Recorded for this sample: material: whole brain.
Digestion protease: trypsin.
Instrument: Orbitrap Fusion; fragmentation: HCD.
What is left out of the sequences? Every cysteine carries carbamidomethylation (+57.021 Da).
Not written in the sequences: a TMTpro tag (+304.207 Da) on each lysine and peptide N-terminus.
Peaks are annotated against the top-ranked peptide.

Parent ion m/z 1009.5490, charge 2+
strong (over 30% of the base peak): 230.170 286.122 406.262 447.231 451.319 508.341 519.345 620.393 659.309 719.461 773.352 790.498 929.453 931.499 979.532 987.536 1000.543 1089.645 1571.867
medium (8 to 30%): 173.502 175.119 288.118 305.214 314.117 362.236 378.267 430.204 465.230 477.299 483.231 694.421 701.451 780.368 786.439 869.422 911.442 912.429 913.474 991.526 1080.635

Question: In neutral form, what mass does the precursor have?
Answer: It comes to 2017.083 Da, via (m/z − 1.00728) × 2.

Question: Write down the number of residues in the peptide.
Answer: A total of 17 residues.

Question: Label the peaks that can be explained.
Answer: 175.119 -> y1; 305.214 -> cleaved tag; 378.267 -> a1; 406.262 -> b1; 430.204 -> y4-NH3; 447.231 -> y4; 465.230 -> y9²⁺; 483.231 -> int(RPDN); 519.345 -> b2; 620.393 -> b3; 659.309 -> y6; 701.451 -> b4-H2O; 719.461 -> b4; 786.439 -> b13²⁺; 790.498 -> b5; 911.442 -> y9-H2O; 912.429 -> y9-NH3; 929.453 -> y9; 1000.543 -> p-H2O²⁺; 1089.645 -> b8; 1571.867 -> b13

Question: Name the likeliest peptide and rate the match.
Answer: TITVALADGGRPDNTGR, 99%

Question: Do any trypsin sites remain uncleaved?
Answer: Zero missed sites.

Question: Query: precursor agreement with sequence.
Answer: The calculated value is m/z 1009.5511, and the resulting error is -2.1 ppm.

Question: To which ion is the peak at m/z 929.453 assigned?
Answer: Peak m/z 929.453 -> y9: the last 9 residues (GGRPDNTGR), charge 1+.